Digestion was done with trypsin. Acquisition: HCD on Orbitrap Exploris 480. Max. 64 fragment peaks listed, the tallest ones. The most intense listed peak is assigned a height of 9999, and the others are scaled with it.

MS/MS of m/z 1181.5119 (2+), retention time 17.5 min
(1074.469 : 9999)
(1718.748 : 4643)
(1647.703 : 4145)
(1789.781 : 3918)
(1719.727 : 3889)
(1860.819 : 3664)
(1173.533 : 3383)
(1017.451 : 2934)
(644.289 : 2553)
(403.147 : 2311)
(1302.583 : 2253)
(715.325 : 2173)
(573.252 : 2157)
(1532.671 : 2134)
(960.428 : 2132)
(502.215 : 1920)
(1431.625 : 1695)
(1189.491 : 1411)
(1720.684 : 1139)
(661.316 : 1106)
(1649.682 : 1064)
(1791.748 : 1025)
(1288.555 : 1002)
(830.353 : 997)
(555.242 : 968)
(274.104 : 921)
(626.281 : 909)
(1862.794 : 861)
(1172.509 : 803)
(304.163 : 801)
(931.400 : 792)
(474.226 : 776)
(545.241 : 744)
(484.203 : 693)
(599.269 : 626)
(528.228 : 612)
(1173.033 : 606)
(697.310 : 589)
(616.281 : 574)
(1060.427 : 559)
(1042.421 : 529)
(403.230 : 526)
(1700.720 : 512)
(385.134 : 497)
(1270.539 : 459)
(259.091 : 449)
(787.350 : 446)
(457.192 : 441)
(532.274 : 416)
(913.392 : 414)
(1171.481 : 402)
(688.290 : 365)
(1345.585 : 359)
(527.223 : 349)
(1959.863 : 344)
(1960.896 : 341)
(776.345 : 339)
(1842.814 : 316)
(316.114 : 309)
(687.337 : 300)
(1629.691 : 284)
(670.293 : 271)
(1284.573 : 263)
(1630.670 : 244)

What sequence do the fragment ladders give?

The precursor at m/z 1181.5119 with charge 2+ has a neutral mass of 2361.009 Da.

Start at 19.018 (water plus a proton) and follow the y series from the C-terminus:
y2 304.163: +285.145 = a gap that fits E + R, or V + W (order open)
y3 403.230: +99.067 = V
y4 532.274: +129.044 = E
y5 661.316: +129.042 = E
y6 776.345: +115.029 = D
y8 960.428: +184.083 = a gap that fits P + S (order open)
y9 1017.451: +57.023 = G
y10 1074.469: +57.018 = G
y11 1173.533: +99.064 = V
y12 1302.583: +129.050 = E
y13 1431.625: +129.042 = E
y14 1532.671: +101.046 = T
y15 1647.703: +115.032 = D
y16 1718.748: +71.045 = A
y17 1789.781: +71.033 = A
y18 1860.819: +71.038 = A
Taking the last y ion from MH+ leaves 501.20 = an open gap

b series, reading in from the N-terminus, initial value a proton (1.007):
b 274.104: +273.097 = a gap that fits C(+57.02) + L/I, or S + W (order open)
b 403.147: +129.043 = E
b 502.215: +99.068 = V
b 573.252: +71.037 = A
b 644.289: +71.037 = A
b 715.325: +71.036 = A
b 830.353: +115.028 = D
b 931.400: +101.047 = T
b 1189.491: +258.091 = a mass that would fit E + E
b 1288.555: +99.064 = V
b 1345.585: +57.030 = G

These steps get as far as [gap 273.097]EVAAADTEEVGG[gap 184.083]DEEV[gap 285.145], leaving the gaps open.

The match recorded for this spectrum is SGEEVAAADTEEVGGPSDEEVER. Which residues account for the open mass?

273.097 = SGE (calculated 273.096)
184.083 = PS (calculated 184.085)
285.145 = ER (calculated 285.144)
Whole peptide: calculated 2361.009 Da, measured 2361.009.

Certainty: very high, 99%
Ions assigned:
* 1074.469 = y10+
* 1718.748 = y16+
* 1647.703 = y15+
* 1789.781 = y17+
* 1860.819 = y18+
* 1173.533 = y11+
* 1017.451 = y9+
* 644.289 = b7+
* 403.147 = b4+
* 1302.583 = y12+
* 715.325 = b8+
* 573.252 = b6+
* 1532.671 = y14+
* 960.428 = y8+
* 502.215 = b5+
* 1431.625 = y13+
* 1189.491 = b12+
* 661.316 = y5+
* 1288.555 = b13+
* 830.353 = b9+
* 555.242 = b6-H2O+
* 274.104 = b3+
* 626.281 = b7-H2O+
* 1172.509 = prec-H2O++
* 304.163 = y2+
* 931.400 = b10+
* 484.203 = b5-H2O+
* 697.310 = b8-H2O+
* 403.230 = y3+
* 1700.720 = y16-H2O+
* 385.134 = b4-H2O+
* 1270.539 = b13-H2O+
* 259.091 = int(EE)
* 532.274 = y4+
* 913.392 = b10-H2O+
* 1171.481 = b12-H2O+
* 1345.585 = b14+
* 1959.863 = y19+
* 776.345 = y6+
* 1842.814 = y18-H2O+
* 316.114 = int(GEE)
* 1629.691 = y15-H2O+
* 1284.573 = y12-H2O+
* 1630.670 = y15-NH3+